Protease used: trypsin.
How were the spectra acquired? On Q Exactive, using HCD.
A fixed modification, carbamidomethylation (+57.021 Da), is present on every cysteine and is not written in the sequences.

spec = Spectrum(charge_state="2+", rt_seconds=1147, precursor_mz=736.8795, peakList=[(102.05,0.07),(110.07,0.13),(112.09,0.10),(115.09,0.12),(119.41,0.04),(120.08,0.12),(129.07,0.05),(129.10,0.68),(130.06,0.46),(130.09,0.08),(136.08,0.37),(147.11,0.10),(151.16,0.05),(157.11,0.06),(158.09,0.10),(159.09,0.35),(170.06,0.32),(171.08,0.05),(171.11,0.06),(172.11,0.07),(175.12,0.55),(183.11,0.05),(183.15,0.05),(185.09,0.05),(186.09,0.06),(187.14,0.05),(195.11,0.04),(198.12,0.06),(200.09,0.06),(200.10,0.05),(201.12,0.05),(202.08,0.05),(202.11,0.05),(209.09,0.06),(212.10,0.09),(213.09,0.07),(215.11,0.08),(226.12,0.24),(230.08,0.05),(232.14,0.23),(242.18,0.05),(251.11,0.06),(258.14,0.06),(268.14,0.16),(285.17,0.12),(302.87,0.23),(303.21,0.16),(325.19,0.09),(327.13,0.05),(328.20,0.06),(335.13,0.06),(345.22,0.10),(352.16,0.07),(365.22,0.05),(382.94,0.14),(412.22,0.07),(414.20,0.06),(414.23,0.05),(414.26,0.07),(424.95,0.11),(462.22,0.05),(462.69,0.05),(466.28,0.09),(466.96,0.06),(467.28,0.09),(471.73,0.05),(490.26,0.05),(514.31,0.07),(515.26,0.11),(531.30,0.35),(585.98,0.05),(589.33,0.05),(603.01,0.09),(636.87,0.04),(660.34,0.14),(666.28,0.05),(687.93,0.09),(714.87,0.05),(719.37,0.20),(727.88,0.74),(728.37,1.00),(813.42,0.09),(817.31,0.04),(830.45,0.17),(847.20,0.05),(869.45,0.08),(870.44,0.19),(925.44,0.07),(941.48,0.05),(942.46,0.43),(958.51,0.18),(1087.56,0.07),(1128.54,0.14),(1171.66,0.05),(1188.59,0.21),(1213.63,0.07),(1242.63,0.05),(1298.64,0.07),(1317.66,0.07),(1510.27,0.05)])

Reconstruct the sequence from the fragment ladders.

For precursor m/z 736.8795 and charge 2+: neutral mass 1471.744 Da.

y series read C-terminus first; origin at water plus a proton (19.018):
y1 175.12: +156.10 = R
y2 232.14: +57.02 = G
y3 345.22: +113.08 = L/I
y4 531.30: +186.08 = W
y5 660.34: +129.04 = E
y7 830.45: +170.11 = a gap that fits A + V, or G + L/I (order open)
y8 958.51: +128.06 = Q
y9 1087.56: +129.05 = E
y10 1188.59: +101.03 = T
Taking the last y ion from MH+ leaves 284.16 = a gap that fits Q + R (order open)

Reading the b ions from the N-terminus, with a proton (1.007) as the start:
b2 285.17: +284.16 = a gap that fits Q + R (order open)
b4 515.26: +230.09 = a gap that fits E + T, or M + V (order open)
b? 813.42: +298.16 = an open gap
b? 942.46: +129.04 = E
b? 1128.54: +186.08 = W
b? 1298.64: +170.10 = a gap that fits A + V, or G + L/I (order open)
Last b ion to MH+ minus water: 156.10 = R

Combined: [284.16]TEQ[170.11]EWLGR. These steps give only the mass of each gap. Each L may be isoleucine.

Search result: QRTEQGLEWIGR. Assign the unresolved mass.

284.16 Da is QR, whose residues add up to 284.160.
170.11 Da is GL, whose residues add up to 170.106.
Calculated mass 1471.753 Da; observed 1471.744 Da.

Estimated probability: 99%
Ion assignments:
102.05 imm E
112.09 imm R-17
157.11 y1-18
158.09 y1-17
159.09 imm W
171.11 int(GL)
175.12 y1
186.09 int(QG)
215.11 y2-17
232.14 y2
268.14 b2-17
285.17 b2
328.20 y3-17
345.22 y3
471.73 b8^2
515.26 b4
531.30 y4
660.34 y5
727.88 precursor-18^2
728.37 precursor-17^2
813.42 b7
830.45 y7
925.44 b8-17
941.48 y8-17
942.46 b8
958.51 y8
1087.56 y9
1128.54 b9
1188.59 y10
1298.64 b11